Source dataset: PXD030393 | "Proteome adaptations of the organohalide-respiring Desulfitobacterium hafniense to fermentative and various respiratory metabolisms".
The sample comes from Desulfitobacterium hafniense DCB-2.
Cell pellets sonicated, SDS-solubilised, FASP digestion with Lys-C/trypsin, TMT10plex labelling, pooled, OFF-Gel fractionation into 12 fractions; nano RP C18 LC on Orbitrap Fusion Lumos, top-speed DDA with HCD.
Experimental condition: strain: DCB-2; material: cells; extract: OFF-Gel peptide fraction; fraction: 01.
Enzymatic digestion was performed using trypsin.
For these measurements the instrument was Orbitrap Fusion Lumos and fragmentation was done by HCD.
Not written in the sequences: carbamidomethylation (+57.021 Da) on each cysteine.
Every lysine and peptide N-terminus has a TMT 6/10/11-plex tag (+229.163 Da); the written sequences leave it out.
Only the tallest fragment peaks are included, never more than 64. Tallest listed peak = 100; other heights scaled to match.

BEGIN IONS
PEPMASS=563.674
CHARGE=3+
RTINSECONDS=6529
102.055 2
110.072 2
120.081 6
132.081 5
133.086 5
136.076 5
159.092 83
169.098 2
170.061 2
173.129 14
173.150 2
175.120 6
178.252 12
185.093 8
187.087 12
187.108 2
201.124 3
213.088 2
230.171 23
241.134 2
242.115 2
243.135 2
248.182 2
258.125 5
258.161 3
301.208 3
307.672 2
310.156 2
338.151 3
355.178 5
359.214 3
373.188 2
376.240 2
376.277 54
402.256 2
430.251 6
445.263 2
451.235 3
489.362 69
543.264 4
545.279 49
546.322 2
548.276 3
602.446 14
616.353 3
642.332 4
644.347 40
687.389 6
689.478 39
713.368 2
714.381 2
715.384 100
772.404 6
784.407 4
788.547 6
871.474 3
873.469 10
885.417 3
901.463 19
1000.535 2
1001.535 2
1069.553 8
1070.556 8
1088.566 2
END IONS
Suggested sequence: AEDVAWVSIIK
Match probability: 99%
Modifications: only the fixed ones; Molecular formula: C73[13C]8H131N15[15N]2O21; Cleavages seen: 10 of 10; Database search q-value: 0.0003; Protein match: Cobalt-precorrin-5B C(1)-methyltransferase (cbiD, B8G233); Protein positions: 61-71; Organism: Desulfitobacterium hafniense; Order taken from the database: none
What each peak is: {"102.055": "immonium E", "159.092": "immonium W", "169.098": "int. VS-H2O", "173.129": "int. SI-CO", "187.108": "int. VS", "201.124": "int. SI", "230.171": "intact tag", "258.125": "int. AW", "301.208": "b1+", "355.178": "int. WVS-H2O", "373.188": "int. WVS", "376.277": "y1+", "402.256": "a2+", "430.251": "b2+", "489.362": "y2+", "545.279": "b3+", "602.446": "y3+", "616.353": "a4+", "644.347": "b4+", "687.389": "a5+", "689.478": "y4+", "715.384": "b5+", "788.547": "y5+", "873.469": "a6+", "901.463": "b6+", "1000.535": "b7+", "1001.535": "b7+ isotope", "1069.553": "b8-H2O+", "1070.556": "b8-H2O+ isotope"}